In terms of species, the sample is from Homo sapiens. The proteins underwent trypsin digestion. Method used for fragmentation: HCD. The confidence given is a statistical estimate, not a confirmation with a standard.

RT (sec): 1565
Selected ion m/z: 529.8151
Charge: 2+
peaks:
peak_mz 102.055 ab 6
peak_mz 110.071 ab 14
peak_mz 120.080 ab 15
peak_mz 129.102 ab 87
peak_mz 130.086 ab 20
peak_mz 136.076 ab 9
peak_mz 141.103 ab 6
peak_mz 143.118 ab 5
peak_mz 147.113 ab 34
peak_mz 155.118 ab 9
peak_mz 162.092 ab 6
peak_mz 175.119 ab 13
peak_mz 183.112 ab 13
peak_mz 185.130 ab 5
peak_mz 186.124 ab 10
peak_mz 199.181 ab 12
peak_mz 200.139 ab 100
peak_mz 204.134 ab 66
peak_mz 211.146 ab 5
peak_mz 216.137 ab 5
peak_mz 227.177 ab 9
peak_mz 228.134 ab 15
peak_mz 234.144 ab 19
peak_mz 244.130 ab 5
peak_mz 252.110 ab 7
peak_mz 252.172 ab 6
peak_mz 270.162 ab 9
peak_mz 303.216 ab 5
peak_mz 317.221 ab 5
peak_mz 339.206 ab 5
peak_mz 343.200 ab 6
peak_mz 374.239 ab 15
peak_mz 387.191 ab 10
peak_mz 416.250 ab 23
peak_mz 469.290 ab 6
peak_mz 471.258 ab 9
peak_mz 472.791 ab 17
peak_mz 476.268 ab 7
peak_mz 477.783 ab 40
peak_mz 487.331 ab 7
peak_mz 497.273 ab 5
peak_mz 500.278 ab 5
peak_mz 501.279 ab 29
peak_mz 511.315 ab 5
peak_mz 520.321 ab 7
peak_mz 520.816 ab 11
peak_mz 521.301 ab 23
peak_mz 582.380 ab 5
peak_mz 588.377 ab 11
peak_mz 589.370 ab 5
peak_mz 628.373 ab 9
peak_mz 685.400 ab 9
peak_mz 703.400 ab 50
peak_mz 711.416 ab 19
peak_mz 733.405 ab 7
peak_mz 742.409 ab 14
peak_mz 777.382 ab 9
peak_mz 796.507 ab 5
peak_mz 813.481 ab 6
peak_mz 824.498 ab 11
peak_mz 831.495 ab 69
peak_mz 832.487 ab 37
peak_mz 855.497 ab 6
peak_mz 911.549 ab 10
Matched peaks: y1 at 147.113; y2 at 204.134; y3 at 317.221; y4 at 374.239; y5 at 487.331; y6 at 588.377; y7 at 703.400; y8 at 831.495; y8^2 at 416.250; y9^2 at 472.791; b2 at 228.134; b4 at 471.258; b6 at 685.400; b6^2 at 343.200; b7 at 742.409; b8 at 855.497; y1-18 at 129.102; y1-17 at 130.086; y2-18 at 186.124; y8-18 at 813.481; b3-17 at 339.206; a2 at 200.139; precursor-18^2 at 520.816; precursor-17^2 at 521.301; int KD at 244.130
Putative peptide: NLKDTLGIGK
Certainty: leaning, 80%
Lower-ranked matches: NLKDTLGLGK - doubtful, 20%
These differ only by I and L, which have the same mass.
Precursor neutral mass: 1057.616 Da